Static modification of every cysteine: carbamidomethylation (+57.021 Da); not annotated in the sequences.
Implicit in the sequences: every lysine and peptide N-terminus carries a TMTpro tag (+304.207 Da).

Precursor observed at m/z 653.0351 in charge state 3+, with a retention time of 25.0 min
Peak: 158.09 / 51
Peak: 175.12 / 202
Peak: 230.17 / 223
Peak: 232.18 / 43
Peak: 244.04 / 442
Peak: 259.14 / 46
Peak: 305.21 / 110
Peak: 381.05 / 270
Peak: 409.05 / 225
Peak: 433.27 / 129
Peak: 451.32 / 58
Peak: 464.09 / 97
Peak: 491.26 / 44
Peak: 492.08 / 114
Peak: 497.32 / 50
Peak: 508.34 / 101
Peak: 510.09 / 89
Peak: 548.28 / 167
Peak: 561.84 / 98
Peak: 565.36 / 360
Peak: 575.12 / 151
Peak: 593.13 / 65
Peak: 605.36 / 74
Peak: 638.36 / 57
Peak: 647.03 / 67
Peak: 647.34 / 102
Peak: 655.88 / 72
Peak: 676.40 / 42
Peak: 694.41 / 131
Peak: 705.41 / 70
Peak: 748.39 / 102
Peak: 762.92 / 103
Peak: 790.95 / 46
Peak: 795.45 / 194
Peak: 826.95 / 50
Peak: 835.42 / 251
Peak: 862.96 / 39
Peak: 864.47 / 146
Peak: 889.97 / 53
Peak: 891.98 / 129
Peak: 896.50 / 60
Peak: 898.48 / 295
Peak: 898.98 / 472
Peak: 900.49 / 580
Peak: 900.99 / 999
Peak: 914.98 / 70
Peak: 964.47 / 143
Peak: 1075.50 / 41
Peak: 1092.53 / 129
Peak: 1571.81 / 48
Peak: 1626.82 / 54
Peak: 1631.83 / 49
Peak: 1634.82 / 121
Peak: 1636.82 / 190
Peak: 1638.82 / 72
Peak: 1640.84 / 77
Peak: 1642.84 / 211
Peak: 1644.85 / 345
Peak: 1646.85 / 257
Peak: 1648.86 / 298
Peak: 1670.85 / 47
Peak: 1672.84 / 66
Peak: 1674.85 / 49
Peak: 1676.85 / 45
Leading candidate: QKQESTVGGGTTR (99%)
Modifications: only the fixed ones
Explained intensity: 22%
Cleavages seen: 10 of 12
From protein: Collagen alpha-1(XIV) chain (COL14A1, Q05707)
Protein positions: 959-971
Measured neutral mass: 1956.083 Da
Order taken from the database: none
Fragment matches: 175.12 [y1] | 491.26 [y5] | 548.28 [y6] | 647.34 [y7] | 748.39 [y8] | 835.42 [y9] | 964.47 [y10] | 1092.53 [y11] | 762.92 [y12++] | 433.27 [b1] | 497.32 [b3++] | 561.84 [b4++] | 605.36 [b5++] | 655.88 [b6++] | 705.41 [b7++] | 790.95 [b10++] | 158.09 [y1-NH3] | 259.14 [y2-NH3] | 1075.50 [y11-NH3] | 647.03 [prec-H2O+++] | 305.21 [tag ion]

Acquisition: Organism(s): Homo sapiens. The digestion used trypsin. Instrument used: Orbitrap Exploris 480. Fragmentation used: HCD.